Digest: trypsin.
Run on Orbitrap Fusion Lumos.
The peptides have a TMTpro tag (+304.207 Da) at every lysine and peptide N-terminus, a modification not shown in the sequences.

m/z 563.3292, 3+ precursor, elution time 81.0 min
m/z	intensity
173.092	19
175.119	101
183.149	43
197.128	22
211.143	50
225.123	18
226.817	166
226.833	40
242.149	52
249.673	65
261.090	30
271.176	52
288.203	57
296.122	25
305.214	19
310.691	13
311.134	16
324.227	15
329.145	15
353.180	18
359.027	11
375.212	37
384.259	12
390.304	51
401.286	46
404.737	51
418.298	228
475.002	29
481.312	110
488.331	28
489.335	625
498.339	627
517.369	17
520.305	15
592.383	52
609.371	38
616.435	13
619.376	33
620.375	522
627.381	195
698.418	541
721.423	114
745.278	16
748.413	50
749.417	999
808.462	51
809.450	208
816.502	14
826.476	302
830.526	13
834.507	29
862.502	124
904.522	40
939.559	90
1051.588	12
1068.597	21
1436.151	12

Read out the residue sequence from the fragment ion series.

Taking the precursor at m/z 563.3292 with its charge of 3+, we get a neutral mass of 1686.966 Da.

y-ion series, C-terminus onward, starting at 19.018 (water plus a proton):
y1 175.119: +156.101 = R
y2 288.203: +113.084 = L/I
y3 401.286: +113.083 = L/I
y4 498.339: +97.053 = P
y5 627.381: +129.042 = E
y6 698.418: +71.037 = A
y7 826.476: +128.058 = Q
y8 939.559: +113.083 = L/I
y9 1068.597: +129.038 = E
Step from the final y ion to the whole peptide (MH+): 619.38 = an unassigned stretch

For the b series, read from the N-terminus and start from a proton (1.007):
b1 418.298: +417.291 = L/I with the terminal +304.21
b2 489.335: +71.037 = A
b3 620.375: +131.040 = M
b4 749.417: +129.042 = E
b5 862.502: +113.085 = L/I

The match is LAMELQAEPIIR (calculated mass 1686.966 Da). The masses do not tell L from I, so that choice is not read from the ladders.

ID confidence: confident, 99%
Peak identities: {"y1": 175.119, "internal-PI-CO": 183.149, "internal-PI": 211.143, "internal-LQ": 242.149, "y4(2+)": 249.673, "internal-ME": 261.090, "y2-NH3": 271.176, "y2": 288.203, "intact tag": 305.214, "internal-QAE-H2O": 311.134, "internal-PII": 324.227, "internal-QAE": 329.145, "y3-NH3": 384.259, "a1": 390.304, "y3": 401.286, "y7-H2O(2+)": 404.737, "b1": 418.298, "y4-NH3": 481.312, "b2": 489.335, "y4": 498.339, "a3": 592.383, "y5-H2O": 609.371, "b3": 620.375, "y5": 627.381, "y6": 698.418, "a4": 721.423, "b4": 749.417, "y7-H2O": 808.462, "y7-NH3": 809.450, "y7": 826.476, "a5": 834.507, "b5": 862.502, "y8": 939.559, "y9": 1068.597}